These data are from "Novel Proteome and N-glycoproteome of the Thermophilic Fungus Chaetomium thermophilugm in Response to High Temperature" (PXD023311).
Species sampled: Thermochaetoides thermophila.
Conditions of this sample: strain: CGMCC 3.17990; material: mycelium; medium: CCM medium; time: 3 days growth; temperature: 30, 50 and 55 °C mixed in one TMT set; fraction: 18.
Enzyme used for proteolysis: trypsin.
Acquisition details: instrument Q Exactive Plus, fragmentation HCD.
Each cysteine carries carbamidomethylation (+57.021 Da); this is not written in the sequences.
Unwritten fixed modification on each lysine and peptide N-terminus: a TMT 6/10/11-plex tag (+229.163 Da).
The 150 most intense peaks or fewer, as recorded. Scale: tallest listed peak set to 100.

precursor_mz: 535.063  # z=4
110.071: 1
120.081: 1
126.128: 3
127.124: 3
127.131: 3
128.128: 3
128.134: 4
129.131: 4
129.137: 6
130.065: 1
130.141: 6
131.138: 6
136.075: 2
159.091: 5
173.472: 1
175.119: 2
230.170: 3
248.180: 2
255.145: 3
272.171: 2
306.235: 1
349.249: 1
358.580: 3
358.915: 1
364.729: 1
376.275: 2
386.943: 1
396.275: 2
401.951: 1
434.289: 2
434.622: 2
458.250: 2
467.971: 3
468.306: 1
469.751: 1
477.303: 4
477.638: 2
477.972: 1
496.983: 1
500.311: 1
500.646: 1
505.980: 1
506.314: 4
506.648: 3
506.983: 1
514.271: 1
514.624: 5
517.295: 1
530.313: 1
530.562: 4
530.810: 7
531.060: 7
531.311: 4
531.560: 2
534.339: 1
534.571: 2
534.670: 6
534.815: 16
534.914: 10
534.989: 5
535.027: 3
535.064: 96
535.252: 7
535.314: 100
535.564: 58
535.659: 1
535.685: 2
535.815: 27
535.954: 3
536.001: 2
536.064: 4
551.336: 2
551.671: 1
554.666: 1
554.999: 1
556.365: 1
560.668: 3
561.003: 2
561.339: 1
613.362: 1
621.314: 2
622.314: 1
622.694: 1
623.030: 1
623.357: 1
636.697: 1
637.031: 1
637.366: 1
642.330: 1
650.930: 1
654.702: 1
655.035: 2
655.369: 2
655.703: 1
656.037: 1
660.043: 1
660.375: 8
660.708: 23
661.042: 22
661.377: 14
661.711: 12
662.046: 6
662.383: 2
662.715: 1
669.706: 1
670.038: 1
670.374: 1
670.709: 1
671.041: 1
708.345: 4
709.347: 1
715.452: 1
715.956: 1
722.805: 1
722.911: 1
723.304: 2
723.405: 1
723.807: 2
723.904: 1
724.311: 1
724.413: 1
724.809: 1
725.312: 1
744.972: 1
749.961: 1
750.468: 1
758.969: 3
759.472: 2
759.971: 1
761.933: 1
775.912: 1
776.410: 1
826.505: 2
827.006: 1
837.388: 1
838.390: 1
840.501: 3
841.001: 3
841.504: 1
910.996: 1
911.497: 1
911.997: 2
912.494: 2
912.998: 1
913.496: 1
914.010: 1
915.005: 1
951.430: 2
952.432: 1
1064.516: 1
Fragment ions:
tag reporter	126.128
tag reporter	127.124
tag reporter	127.131
tag reporter	128.128
tag reporter	128.134
tag reporter	129.131
tag reporter	129.137
tag reporter	130.141
tag reporter	131.138
immonium Y	136.075
immonium W	159.091
y1	175.119
whole tag	230.170
y2-NH3	255.145
y2	272.171
b3+++	358.580
b3+++ isotope	358.915
b4+++	396.275
b5+++	434.289
b5+++ isotope	434.622
y3	458.250
b6+++	477.303
b6+++ isotope	477.638
b6+++ 2nd isotope	477.972
b7+++	506.314
b7+++ isotope	506.648
b7+++ 2nd isotope	506.983
precursor-H2O++++	530.562
precursor-NH3++++	530.810
precursor-NH3++++ isotope	531.060
precursor-NH3++++ 2nd isotope	531.311
precursor-NH3++++ 3rd isotope	531.560
precursor++++	535.064
precursor++++ isotope	535.314
precursor++++ 2nd isotope	535.564
precursor++++ 3rd isotope	535.815
b8+++	560.668
b8+++ isotope	561.003
b8+++ 2nd isotope	561.339
y4	621.314
y4 isotope	622.314
b9+++	622.694
b9+++ isotope	623.030
b5++	650.930
y5	708.345
y5 isotope	709.347
b6++	715.452
b6++ isotope	715.956
b7-H2O++	749.961
b7-H2O++ isotope	750.468
b7++	758.969
b7++ isotope	759.472
b7++ 2nd isotope	759.971
y10++	775.912
y10++ isotope	776.410
y6	837.388
y6 isotope	838.390
b8++	840.501
b8++ isotope	841.001
b8++ 2nd isotope	841.504
y7	951.430
y7 isotope	952.432
y8	1064.516
Sequence: KKELNESYWPR, 0.99
Modifications: only the fixed ones; Backbone bonds with an ion: 9 of 10; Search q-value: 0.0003; Source protein: Putative Co-chaperone protein (CTHT_0005590, G0RY65); Position in protein: 92-102; Precursor neutral mass: 2136.223 Da